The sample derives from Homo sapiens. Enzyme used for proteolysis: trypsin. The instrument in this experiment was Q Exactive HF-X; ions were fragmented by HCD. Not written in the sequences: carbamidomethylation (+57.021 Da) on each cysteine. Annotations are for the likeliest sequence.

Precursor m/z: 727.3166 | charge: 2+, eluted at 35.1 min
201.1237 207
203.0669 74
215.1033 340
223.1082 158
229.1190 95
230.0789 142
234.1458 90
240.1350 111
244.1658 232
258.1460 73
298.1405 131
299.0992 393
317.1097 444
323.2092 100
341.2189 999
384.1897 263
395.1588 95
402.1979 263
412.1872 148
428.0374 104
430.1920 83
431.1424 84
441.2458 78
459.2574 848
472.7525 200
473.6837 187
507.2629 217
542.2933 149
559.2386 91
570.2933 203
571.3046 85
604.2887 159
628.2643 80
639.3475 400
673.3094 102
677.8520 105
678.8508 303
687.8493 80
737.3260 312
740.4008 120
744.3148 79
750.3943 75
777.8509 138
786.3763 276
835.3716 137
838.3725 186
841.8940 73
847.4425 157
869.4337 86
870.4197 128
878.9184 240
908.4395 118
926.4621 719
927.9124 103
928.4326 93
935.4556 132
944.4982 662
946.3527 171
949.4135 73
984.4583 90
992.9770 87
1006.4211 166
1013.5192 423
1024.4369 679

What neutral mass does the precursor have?
A neutral mass of 1452.619 Da follows from (m/z − 1.00728) × 2.

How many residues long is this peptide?
15 amino acid residues.

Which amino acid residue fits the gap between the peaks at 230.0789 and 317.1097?
Peak-to-peak difference 87.0308; matches serine (S), residue mass 87.0320.

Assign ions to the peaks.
{"230.0789": "b_3", "234.1458": "y_2", "240.1350": "int SIG-H2O", "258.1460": "int SIG", "299.0992": "b_4-H2O", "317.1097": "b_4", "402.1979": "a_5", "412.1872": "b_5-H2O", "430.1920": "b_5", "441.2458": "y_5-H2O", "459.2574": "y_5", "542.2933": "y_6-H3PO4", "639.3475": "y_7-H3PO4", "737.3260": "y_7", "740.4008": "y_8-H3PO4", "838.3725": "y_8", "869.4337": "y_9-H3PO4", "926.4621": "y_10-H3PO4", "949.4135": "y_9-H2O", "1006.4211": "y_10-H2O", "1024.4369": "y_10"}

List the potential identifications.
1. GGDSIGETPT(+79.97)PGASK, probability 98%